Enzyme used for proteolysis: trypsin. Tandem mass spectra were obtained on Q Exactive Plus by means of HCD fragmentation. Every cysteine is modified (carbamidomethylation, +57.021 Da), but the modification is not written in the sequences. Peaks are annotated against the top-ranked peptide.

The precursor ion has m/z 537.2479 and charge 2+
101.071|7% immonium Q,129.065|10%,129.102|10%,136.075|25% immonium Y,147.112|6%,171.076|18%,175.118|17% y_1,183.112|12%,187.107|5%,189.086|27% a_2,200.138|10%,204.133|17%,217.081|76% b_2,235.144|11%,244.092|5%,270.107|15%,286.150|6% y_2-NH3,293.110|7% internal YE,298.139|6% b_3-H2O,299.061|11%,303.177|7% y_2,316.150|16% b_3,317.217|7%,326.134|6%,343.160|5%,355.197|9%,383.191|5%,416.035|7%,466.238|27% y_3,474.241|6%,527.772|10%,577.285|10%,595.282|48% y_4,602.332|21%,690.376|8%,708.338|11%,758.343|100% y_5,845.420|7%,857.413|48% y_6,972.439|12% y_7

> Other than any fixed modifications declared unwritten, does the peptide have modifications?
No modifications to list.

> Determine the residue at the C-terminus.
It is arginine (R).

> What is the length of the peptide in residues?
8 residues in total.

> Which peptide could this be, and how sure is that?
TDVYEYQR (confident, 99%)
Another precursor seems to contribute: QVDQPGMIGK (2+, m/z 536.77): y_1 (147.112), y_2 (204.133), y_3 (317.217), b_3 (343.160), y_6 (602.332), y_8 (845.420)